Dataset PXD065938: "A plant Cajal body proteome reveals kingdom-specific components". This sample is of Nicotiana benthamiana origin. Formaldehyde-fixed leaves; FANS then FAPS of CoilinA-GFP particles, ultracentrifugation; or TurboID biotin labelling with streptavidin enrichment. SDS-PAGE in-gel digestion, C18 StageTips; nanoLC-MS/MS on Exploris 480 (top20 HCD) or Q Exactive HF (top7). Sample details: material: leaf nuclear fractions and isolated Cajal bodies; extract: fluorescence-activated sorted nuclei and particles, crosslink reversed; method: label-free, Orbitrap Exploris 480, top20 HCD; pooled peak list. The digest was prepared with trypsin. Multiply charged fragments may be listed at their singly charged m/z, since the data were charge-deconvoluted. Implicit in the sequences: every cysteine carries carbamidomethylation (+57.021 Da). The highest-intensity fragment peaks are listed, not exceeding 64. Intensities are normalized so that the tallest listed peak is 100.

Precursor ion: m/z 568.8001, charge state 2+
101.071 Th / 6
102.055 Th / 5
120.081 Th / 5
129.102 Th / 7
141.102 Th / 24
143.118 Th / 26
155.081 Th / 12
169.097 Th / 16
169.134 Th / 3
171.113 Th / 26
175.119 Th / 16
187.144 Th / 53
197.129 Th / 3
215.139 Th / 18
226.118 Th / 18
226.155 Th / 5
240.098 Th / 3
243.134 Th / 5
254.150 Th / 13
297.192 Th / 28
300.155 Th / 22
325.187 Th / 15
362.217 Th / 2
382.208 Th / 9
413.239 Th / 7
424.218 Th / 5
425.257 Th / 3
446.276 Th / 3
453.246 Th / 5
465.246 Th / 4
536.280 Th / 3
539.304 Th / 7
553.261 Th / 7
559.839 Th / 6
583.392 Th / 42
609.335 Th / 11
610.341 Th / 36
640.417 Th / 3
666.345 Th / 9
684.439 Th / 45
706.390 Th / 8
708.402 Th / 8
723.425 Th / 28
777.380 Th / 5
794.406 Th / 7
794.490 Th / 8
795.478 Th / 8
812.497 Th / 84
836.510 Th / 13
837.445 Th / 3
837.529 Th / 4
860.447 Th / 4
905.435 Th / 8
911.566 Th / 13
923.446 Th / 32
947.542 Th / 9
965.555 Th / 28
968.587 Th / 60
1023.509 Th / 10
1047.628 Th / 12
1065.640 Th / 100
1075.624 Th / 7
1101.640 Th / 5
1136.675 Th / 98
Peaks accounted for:
Imm-E: 102.055
a(2): 143.118
b(2): 171.113
y(1): 175.119
b(3): 300.155
y(5): 609.335
y(6): 708.402
y(7): 837.445
y(9): 1023.509
Peptide candidates:
1. LGEEVGYTIR [0.90]
PTMs: none
Elemental formula: C50H81N13O17
Calculated monoisotopic mass: 1135.5873 Da
Error: -1.5 ppm
Intensity explained: 12%
Backbone bonds with an ion: 6 of 9
Stretches of unproven order: G6-I9